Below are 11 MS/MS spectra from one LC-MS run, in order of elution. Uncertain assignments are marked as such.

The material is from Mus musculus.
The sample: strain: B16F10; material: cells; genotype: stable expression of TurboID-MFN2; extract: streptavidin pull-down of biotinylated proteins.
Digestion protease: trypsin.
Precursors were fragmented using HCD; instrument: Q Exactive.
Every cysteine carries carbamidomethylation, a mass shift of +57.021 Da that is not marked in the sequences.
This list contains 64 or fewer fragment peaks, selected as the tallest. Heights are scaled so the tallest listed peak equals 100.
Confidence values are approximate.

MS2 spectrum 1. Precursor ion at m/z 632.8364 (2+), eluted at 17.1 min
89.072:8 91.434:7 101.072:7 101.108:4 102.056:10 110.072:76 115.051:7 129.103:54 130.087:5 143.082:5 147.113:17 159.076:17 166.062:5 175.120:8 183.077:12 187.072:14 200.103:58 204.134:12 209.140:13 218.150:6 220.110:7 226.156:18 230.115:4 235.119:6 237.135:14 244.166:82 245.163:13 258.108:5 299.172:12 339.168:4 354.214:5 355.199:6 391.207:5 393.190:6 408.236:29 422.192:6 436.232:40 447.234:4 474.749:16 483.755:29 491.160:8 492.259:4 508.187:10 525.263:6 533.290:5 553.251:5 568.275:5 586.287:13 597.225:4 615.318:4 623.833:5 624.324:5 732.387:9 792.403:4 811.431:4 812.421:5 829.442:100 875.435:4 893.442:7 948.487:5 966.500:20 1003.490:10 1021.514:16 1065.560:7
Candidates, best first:
1. AQVHPTSATQPK 99%
Peak assignments:
829.442 → y8
244.166 → y2
110.072 → immonium H
200.103 → b2
129.103 → y1-H2O
436.232 → b4
483.755 → y9++
408.236 → a4
966.500 → y9
226.156 → y2-H2O
147.113 → y1
159.076 → SA internal
474.749 → y9-H2O++
1021.514 → b10
237.135 → VH internal
209.140 → VH-CO internal
586.287 → PTSATQ internal
183.077 → b2-NH3
299.172 → b3
1003.490 → b10-H2O
732.387 → y7
101.072 → immonium Q
1065.560 → y10
893.442 → b9
235.119 → HP internal
355.199 → y3-NH3
533.290 → b5
354.214 → y3-H2O
624.324 → p-NH3++
812.421 → y8-NH3
130.087 → y1-NH3
948.487 → y9-H2O
623.833 → p-H2O++
875.435 → b9-H2O
230.115 → TQ internal
792.403 → b8
811.431 → y8-H2O
447.234 → b9++
101.108 → immonium K

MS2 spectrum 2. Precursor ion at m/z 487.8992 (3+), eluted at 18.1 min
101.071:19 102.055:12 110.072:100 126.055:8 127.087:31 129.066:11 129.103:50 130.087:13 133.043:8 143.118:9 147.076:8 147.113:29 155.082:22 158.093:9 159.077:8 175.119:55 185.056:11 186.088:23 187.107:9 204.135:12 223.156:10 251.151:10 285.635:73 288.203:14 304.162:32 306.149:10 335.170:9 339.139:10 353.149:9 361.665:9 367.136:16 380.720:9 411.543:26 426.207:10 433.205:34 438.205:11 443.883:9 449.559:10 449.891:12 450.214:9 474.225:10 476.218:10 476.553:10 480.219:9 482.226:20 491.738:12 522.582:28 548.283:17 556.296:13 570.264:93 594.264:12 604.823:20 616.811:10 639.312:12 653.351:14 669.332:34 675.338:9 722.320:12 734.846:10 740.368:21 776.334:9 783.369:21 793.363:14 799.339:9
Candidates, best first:
1. N(deam)NHLNQAVHEER 65%
2. NN(deam)HLNQAVHEER 35%
Peak assignments under the best match:
110.072 → immonium H
570.264 → y4
285.635 → y4++
175.119 → y1
669.332 → y5
433.205 → y3
304.162 → y2
411.543 → y10+++
740.368 → y6
482.226 → p-NH3+++
101.071 → immonium Q
548.283 → y9++
367.136 → b3
793.363 → b7
722.320 → b6
449.891 → y11+++ M+1
594.264 → b5
491.738 → y8++
102.055 → immonium E
438.205 → b8-NH3++
616.811 → y10++
426.207 → y7-NH3++
449.559 → y11+++
251.151 → HL internal
223.156 → HL-CO internal
339.139 → a3
480.219 → b4
361.665 → b6++
158.093 → y1-NH3
335.170 → y5++
776.334 → b7-NH3
353.149 → b6-NH3++

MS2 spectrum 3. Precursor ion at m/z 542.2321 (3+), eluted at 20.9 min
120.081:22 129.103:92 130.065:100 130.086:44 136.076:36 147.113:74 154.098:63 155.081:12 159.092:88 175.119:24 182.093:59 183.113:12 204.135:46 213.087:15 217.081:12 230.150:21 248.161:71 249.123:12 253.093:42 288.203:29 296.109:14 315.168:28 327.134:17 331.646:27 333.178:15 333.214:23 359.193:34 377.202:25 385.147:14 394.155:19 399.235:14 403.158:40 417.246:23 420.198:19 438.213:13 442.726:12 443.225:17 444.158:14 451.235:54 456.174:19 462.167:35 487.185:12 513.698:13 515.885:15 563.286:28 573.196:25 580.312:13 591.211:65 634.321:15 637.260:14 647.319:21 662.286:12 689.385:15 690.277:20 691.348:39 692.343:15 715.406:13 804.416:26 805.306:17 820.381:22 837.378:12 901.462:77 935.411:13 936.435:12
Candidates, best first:
1. HDGKEVDEGAWETK with an aluminium ion in place of three protons (+23.958 Da) (unlocalised) 90%
Peak assignments:
129.103 → y1-H2O
159.092 → immonium W
147.113 → y1
248.161 → y2
591.211 → b5
130.086 → y1-NH3
253.093 → b2
403.158 → b7++
691.348 → y6
359.193 → y3-H2O
563.286 → y4
573.196 → b5-H2O
377.202 → y3
820.381 → y7
230.150 → y2-H2O
690.277 → b6
394.155 → b7-H2O++
420.198 → b4-H2O
805.306 → b7
634.321 → y5
296.109 → b5++
438.213 → b4
935.411 → y8
487.185 → b9-H2O++
662.286 → a6

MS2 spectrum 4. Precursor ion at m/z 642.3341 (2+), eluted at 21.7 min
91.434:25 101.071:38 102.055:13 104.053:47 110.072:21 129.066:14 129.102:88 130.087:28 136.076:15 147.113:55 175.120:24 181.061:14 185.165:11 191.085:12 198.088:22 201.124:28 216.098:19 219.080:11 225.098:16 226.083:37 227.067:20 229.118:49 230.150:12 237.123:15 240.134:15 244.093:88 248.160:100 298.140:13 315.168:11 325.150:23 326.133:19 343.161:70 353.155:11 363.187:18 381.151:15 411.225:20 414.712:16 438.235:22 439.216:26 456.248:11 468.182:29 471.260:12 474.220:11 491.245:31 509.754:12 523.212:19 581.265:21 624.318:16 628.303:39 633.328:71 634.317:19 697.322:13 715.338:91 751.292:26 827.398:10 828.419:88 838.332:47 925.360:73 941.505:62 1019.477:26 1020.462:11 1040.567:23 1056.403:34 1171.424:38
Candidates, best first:
1. QDVLLSHQDTK 99%
Peak assignments:
248.160 → y2
715.338 → y6
828.419 → y7
129.102 → y1-H2O
244.093 → b2
633.328 → p-H2O++
343.161 → b3
941.505 → y8
147.113 → y1
628.303 → y5
101.071 → a1
226.083 → b2-H2O
491.245 → y4
468.182 → SHQD internal
201.124 → LS internal
130.087 → y1-NH3
1019.477 → b9-NH3
439.216 → b4-NH3
325.150 → b3-H2O
1040.567 → y9
438.235 → b4-H2O
110.072 → immonium H
227.067 → b2-NH3
216.098 → a2
326.133 → b3-NH3
363.187 → y3
414.712 → y7++
225.098 → SH internal
381.151 → HQD internal
697.322 → y6-H2O
471.260 → y8++
230.150 → y2-H2O
509.754 → b9-H2O++
353.155 → SHQ internal
456.248 → b4
315.168 → a3
474.220 → y4-NH3

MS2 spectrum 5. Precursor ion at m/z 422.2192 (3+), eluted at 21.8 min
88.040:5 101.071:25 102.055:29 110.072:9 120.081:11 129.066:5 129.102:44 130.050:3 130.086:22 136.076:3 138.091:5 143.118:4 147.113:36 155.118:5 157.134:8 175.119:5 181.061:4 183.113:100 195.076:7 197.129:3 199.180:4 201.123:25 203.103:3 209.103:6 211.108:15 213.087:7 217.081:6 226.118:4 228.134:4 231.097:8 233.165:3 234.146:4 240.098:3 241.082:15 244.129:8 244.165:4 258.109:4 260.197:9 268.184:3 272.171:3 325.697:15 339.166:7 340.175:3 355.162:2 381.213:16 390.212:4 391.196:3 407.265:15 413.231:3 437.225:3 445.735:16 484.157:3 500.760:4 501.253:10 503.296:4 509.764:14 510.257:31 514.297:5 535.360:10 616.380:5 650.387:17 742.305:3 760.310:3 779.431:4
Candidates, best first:
1. EVQEEN(deam)KFLK 99%
Peak assignments:
129.102 → y1-H2O
147.113 → y1
510.257 → y8-NH3++
102.055 → a1
101.071 → immonium Q
201.123 → a2
130.086 → y1-NH3
650.387 → y5
381.213 → y6-H2O++
445.735 → y7-H2O++
211.108 → b2-H2O
407.265 → y3
325.697 → y5++
509.764 → y8-H2O++
120.081 → immonium F
535.360 → y4
260.197 → y2
244.129 → N(deam)K internal
339.166 → b3-H2O
258.109 → QE internal
228.134 → VQ internal
779.431 → y6
268.184 → y4++
240.098 → QE-H2O internal
391.196 → N(deam)KF internal

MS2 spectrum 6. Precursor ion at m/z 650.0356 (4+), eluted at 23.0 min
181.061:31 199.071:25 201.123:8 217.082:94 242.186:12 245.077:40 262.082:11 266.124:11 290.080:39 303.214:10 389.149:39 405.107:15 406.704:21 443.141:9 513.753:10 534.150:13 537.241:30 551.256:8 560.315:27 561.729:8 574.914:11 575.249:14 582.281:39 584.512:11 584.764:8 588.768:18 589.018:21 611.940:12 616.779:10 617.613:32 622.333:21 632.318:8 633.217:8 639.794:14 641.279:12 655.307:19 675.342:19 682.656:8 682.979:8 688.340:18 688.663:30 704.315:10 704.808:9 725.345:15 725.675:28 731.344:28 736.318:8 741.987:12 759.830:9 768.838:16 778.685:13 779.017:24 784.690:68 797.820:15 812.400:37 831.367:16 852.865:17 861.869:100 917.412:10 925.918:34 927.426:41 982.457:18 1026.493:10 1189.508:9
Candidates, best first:
1. DECEVLKGEEEDHVDHDQERK at M+1 99%
Peak assignments:
861.869 → y14++
217.082 → a2
784.690 → y19+++
927.426 → y7
245.077 → b2
389.149 → CEV internal
582.281 → y9++
290.080 → EC internal
812.400 → y6
925.918 → y15++
617.613 → y15+++
731.344 → y18+++
560.315 → y4
589.018 → y19++++ M+1
406.704 → y6++
675.342 → y5
655.307 → y16+++
982.457 → y16++
588.768 → y19++++
852.865 → y14-H2O++
768.838 → y12++
405.107 → b3
639.794 → y10++
575.249 → y14+++ M+1
534.150 → b4
242.186 → LK internal
574.914 → y14+++
1026.493 → y8
513.753 → y8++
704.315 → y11++
303.214 → y2
759.830 → y12-H2O++
1189.508 → b10
633.217 → b5

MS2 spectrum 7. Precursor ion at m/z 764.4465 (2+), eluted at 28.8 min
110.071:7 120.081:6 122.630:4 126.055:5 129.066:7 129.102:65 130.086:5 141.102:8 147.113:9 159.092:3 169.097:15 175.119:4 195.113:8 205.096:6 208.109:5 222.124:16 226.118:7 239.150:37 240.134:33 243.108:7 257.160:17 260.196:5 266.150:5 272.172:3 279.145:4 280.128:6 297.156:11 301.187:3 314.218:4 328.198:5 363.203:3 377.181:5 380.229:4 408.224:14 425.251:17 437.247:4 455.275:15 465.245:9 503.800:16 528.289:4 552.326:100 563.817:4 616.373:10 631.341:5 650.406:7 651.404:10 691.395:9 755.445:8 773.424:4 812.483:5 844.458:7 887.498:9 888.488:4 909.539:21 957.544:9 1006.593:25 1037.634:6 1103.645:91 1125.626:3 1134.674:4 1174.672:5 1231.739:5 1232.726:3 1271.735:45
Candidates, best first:
1. KQPAPPPPLEAAALK 99%
Peak assignments:
552.326 → y11++
1103.645 → y11
129.102 → y1-H2O
1271.735 → y13
239.150 → b2-H2O
240.134 → b2-NH3
1006.593 → y10
909.539 → y9
257.160 → b2
425.251 → b4
503.800 → y10++
455.275 → y9++
169.097 → PA internal
408.224 → b4-NH3
297.156 → QPA internal
691.395 → b14++
147.113 → y1
755.445 → p-H2O++
195.113 → PP internal
141.102 → PA-CO internal
226.118 → QP internal
260.196 → y2
266.150 → PAP internal
1174.672 → y12
631.341 → PPPPLE internal
130.086 → y1-NH3
812.483 → y8
563.817 → b11++
363.203 → PAPP internal

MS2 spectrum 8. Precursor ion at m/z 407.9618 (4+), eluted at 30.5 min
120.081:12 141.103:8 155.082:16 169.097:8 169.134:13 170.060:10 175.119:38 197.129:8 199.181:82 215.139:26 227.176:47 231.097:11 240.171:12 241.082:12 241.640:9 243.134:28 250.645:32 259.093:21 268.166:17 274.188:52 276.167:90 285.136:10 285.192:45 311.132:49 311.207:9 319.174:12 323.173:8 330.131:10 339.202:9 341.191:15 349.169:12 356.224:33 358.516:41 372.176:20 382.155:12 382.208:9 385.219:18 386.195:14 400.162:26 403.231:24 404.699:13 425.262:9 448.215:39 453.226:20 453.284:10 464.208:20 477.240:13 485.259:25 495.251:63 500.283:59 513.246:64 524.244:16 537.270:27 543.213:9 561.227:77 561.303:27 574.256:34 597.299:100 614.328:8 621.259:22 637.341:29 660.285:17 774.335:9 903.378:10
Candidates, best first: no peptide assigned

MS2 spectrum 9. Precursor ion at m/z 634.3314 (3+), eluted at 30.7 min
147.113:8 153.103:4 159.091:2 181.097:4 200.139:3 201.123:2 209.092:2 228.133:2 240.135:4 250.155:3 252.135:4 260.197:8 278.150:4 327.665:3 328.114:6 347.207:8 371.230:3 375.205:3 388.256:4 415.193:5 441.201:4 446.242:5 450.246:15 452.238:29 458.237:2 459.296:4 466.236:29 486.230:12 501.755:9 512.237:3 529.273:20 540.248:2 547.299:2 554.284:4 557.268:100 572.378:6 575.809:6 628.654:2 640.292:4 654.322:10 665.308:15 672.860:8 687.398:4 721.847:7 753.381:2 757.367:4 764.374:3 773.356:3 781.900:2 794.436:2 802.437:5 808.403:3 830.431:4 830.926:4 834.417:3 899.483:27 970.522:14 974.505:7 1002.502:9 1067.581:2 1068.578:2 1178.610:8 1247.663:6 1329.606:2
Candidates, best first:
1. REEAAPPT(-h2o)PAPDDLAQLK 90%
Peak assignments:
557.268 → b5
466.236 → b9++
899.483 → y8
529.273 → a5
665.308 → b13++
450.246 → y8++
970.522 → y9
486.230 → b4
654.322 → b6
501.755 → b10++
1002.502 → b10
672.860 → y13++
147.113 → y1
260.197 → y2
721.847 → b14++
974.505 → a10
572.378 → y5
575.809 → y11++
328.114 → PDD internal
1247.663 → y12
446.242 → PPT(-h2o)PA internal
802.437 → y7
415.193 → b3
640.292 → PDDLAQ internal
459.296 → y4
757.367 → b15++
252.135 → T(-h2o)PA internal
240.135 → AAP internal
687.398 → y6
388.256 → y3
153.103 → PT(-h2o)-CO internal
278.150 → PPT(-h2o) internal
441.201 → PDDL internal
181.097 → PT(-h2o) internal
327.665 → b6++
375.205 → PPT(-h2o)P internal
512.237 → PDDLA internal
371.230 → y3-NH3
834.417 → b8
540.248 → b5-NH3
1068.578 → y10 M+1
628.654 → p-NH3+++
458.237 → a4
1067.581 → y10
1329.606 → b13

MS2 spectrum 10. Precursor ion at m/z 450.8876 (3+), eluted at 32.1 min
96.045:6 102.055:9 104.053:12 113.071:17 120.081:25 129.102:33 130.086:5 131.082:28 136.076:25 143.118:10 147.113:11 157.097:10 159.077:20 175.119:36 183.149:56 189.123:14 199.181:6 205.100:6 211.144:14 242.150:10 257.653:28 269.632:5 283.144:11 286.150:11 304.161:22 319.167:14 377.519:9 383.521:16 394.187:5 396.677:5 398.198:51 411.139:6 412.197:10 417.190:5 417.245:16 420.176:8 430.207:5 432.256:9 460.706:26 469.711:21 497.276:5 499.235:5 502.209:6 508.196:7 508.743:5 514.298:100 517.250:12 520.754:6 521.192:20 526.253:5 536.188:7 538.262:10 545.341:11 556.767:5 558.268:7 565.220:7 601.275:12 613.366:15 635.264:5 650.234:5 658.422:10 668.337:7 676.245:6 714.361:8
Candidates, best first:
1. GTPLDTEVPLER and an aluminium ion in place of three protons (+23.958 Da), position not fixed by the fragments 90%
Peak assignments:
514.298 → y4
398.198 → y10+++
175.119 → y1
257.653 → y4++
131.082 → a2
304.161 → y2
159.077 → b2
417.245 → y3
613.366 → y5
286.150 → y2-H2O
102.055 → immonium E
497.276 → y4-NH3

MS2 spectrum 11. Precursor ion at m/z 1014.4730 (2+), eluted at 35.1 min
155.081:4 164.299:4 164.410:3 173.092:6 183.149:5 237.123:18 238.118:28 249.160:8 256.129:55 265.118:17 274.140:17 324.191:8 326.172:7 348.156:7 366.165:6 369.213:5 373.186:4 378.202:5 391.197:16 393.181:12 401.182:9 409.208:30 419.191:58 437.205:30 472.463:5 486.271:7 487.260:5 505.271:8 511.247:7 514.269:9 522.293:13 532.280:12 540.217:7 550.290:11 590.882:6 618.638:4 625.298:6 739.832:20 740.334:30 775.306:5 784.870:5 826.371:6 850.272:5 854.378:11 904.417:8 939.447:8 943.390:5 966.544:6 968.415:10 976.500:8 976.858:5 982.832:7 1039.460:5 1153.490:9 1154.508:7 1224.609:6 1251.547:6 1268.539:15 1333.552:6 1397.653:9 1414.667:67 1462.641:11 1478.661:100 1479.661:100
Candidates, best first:
1. ATTYIPLDNANSNLM(ox)MDK 95%
Peak assignments:
1479.661 → y13 M+1
1478.661 → y13
1414.667 → y13-CH4SO
419.191 → b4-H2O
256.129 → b3-H2O
409.208 → a4
740.334 → y13++ M+1
437.205 → b4
739.832 → y13++
237.123 → TY-CO internal
274.140 → b3
265.118 → TY internal
1268.539 → y11
522.293 → a5
393.181 → y3
532.280 → b5-H2O
550.290 → b5
854.378 → y7
968.415 → y8
1153.490 → y10
904.417 → y8-CH4SO
348.156 → TTY-H2O internal
326.172 → PLD internal
540.217 → y4
625.298 → PLDNAN internal
173.092 → b2
366.165 → TTY internal
1039.460 → y9
378.202 → TYI internal
155.081 → b2-H2O